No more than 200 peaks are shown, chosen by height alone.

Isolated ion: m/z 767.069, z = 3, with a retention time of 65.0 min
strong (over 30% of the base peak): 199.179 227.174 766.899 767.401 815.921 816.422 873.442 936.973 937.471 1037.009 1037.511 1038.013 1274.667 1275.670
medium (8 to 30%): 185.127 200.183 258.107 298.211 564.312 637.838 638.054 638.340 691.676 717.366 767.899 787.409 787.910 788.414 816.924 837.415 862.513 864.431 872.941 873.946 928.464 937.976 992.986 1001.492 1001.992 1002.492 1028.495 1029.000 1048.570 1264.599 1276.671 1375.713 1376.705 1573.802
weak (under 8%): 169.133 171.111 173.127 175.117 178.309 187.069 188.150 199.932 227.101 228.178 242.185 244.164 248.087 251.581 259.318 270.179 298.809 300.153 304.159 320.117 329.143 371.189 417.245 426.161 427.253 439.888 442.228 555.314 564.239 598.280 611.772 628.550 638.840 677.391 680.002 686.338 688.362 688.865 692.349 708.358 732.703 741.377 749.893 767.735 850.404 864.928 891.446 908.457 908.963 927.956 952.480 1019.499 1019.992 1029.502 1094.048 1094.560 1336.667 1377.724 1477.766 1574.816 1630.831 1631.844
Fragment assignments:
175.117 y1+ +R
304.159 y2+ +E
417.245 y3+ +L
564.312 y4+ +F
677.391 y5+ +I
862.513 y6+ +K(+57.02)
1048.570 y8+ +AD
1274.667 y10+ +PE
637.838 y10++
1375.713 y11+ +T
688.362 y11++
1573.802 y13+ +PT
787.409 y13++
1630.831 y14+ +G
815.921 y14++
872.941 y15++ +N
908.457 y16++ +A
936.973 y17++ +G
1001.492 y18++ +E
1037.009 y19++ +A
691.676 y19+++
227.174 b2+ +II
298.211 b3+ +A
427.253 b4+ +E
555.314 b6+ +GA
864.431 y15-NH3++
927.956 y17-H2O++
992.986 y18-NH3++
1028.495 y19-NH3++
708.358 b8-H2O+
199.179 a2+
185.127 int(IA)
187.069 int(EG)
227.101 int(PE)
258.107 int(AEG)
300.153 int(PTT)
329.143 int(AEGA)
371.189 int(IAEG)
598.280 int(PEADK(+57.02))
200.183 a2+ M+1
228.178 b2+ M+1
638.340 y10++ M+1
638.840 y10++ M+2
688.865 y11++ M+1
787.910 y13++ M+1
788.414 y13++ M+2
816.422 y14++ M+1
816.924 y14++ M+2
864.928 y15-NH3++ M+1
873.442 y15++ M+1
873.946 y15++ M+2
908.963 y16++ M+1
928.464 y17-H2O++ M+1
937.471 y17++ M+1
937.976 y17++ M+2
1001.992 y18++ M+1
1002.492 y18++ M+2
1029.000 y19-NH3++ M+1
1029.502 y19-NH3++ M+2
1037.511 y19++ M+1
1038.013 y19++ M+2
1275.670 y10+ M+1
1276.671 y10+ M+2
1376.705 y11+ M+1
1574.816 y13+ M+1
1631.844 y14+ M+1
Peptide matches:
1. IIAEGANGPTTPEADK(+57.02)IFLER	85%
Theoretical neutral mass: 2298.1856 Da | Share of listed intensity explained: 78% | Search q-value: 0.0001 | Measured neutral mass: 2298.185 Da | Order taken from the database: P9-T10, P12-E13, A14-D15

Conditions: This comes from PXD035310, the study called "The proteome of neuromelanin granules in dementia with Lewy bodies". The sample is from Homo sapiens. Peptides were produced with trypsin as the protease. The fragmentation method was HCD, and the measurements were made on Orbitrap Fusion Lumos.